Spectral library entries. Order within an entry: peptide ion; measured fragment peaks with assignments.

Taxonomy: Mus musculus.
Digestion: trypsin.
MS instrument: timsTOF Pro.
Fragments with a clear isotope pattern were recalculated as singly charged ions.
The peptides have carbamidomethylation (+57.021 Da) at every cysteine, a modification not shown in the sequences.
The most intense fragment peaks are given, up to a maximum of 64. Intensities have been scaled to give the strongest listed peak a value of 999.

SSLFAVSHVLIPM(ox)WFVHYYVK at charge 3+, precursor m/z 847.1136
1385.667 <999> y10
2539.316 <969> prec
2252.166 <276> y18
1041.571 <274> b10
1154.654 <261> b11
2475.316 <177>
928.487 <174> b9
1321.668 <149> y10-CH4SO
955.502 <122> y7
709.365 <120> y5
1934.992 <113> y15
808.432 <107> y6
2034.060 <102> y16
1674.903 <101>
1498.749 <83> y11
1053.050 <82> y17^2+
1141.578 <77> y8
867.507 <76>
1847.965 <73> y14
2365.251 <68> y19
1691.897 <66>
720.439 <58>
1140.493 <57>
550.334 <57>
635.309 <55>
2394.208 <55>
754.422 <54>
1143.604 <54>
1696.908 <53>
437.250 <48> internal SHVL
641.335 <47>
409.243 <46> y3
506.260 <43> b5
653.329 <40>
2485.240 <40>
2041.094 <39> y17-CH4SO
2294.147 <38> b19
1695.695 <37>
1153.656 <37>
270.144 <37> b3-H2O
523.219 <37>
478.260 <36>
324.166 <35> internal VSH
494.272 <35>
649.402 <35>
1820.047 <32>
431.174 <32> internal PM(ox)W
1871.993 <31>
288.154 <31> b3
573.308 <30>
1698.849 <30>
677.313 <28> internal PM(ox)WFV
2301.235 <28>
435.223 <27> b4
1710.901 <27> y13
1968.025 <27> b17
731.390 <26>
2105.095 <26> y17
1367.666 <26>
814.369 <26> internal PM(ox)WFVH
977.434 <26>
563.262 <25> internal VHYY
1239.562 <25>
980.588 <24>
Chance of being right: 99%

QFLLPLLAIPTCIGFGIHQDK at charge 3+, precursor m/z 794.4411
1588.877 <999>
1372.664 <219> y12
699.340 <94>
389.218 <85> b3
1880.010 <77> y17
812.426 <77>
579.324 <77>
911.493 <74>
395.264 <66> internal PLLA
1010.563 <63>
1570.857 <57>
678.390 <54>
352.194 <50>
777.457 <49>
1237.684 <47>
508.349 <47> internal PLLAI
466.240 <46>
901.451 <43> y8
890.542 <42>
1350.766 <39>
896.557 <38> b8
1487.829 <36>
697.364 <29> y6
276.134 <28> b2
485.273 <28> b4-NH3
621.432 <27>
505.261 <24>
1285.650 <23>
878.545 <22> b8-H2O
527.255 <22> y4
712.439 <21> b6
480.353 <20>
1586.476 <20>
783.475 <20>
239.112 <19>
372.192 <19> b3-NH3
551.330 <18>
627.675 <17>
1174.566 <17> y10
694.426 <17> b6-H2O
484.292 <15> b4-H2O
1498.795 <15>
942.014 <15>
1123.646 <15>
406.193 <14>
712.882 <14>
693.372 <14>
640.314 <13>
681.334 <12>
1355.650 <11> y12-NH3
2381.593 <11>
457.281 <11>
2384.550 <10>
Chance of being right: 99%

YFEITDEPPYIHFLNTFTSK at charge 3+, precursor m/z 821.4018
2464.402 <999>
1909.929 <848> y16
1564.811 <583> y13
2152.058 <548> y18
2462.187 <503> prec
1808.885 <313> y15
440.180 <268> b3
2024.014 <232>
283.143 <182> a2
311.137 <130> b2
553.265 <108> b4
1640.906 <106>
1012.014 <105> y17^2+
2445.185 <98>
1675.851 <94> y14-H2O
1693.857 <77> y14
2299.133 <71> y19
1468.767 <66>
1094.560 <64> y9
769.346 <63> b6
1067.530 <50> y18-H2O^2+
2466.216 <49>
442.191 <49>
898.377 <42> b7
957.500 <41> y8
2298.113 <40>
1058.518 <37>
1891.925 <37> y16-H2O
525.268 <36> a4
2046.007 <35>
2466.936 <33>
774.403 <32> y13-NH3^2+
697.353 <32> y6
810.430 <31> y7
654.312 <30> b5
782.721 <30>
2280.100 <29>
823.781 <28>
636.302 <27> b5-H2O
1001.476 <26>
988.473 <26>
1790.873 <26> y15-H2O
277.118 <25> internal FE
731.396 <23>
932.468 <23>
814.115 <22>
2105.532 <22>
308.088 <22>
579.805 <21>
909.450 <21>
941.972 <20>
761.716 <20>
2436.392 <20>
1056.629 <19>
2160.100 <19>
1520.625 <19>
1268.553 <18>
659.936 <18>
1003.477 <18>
720.114 <18>
756.067 <18>
285.123 <17>
3189.633 <17>
1107.961 <16>
Chance of being right: 99%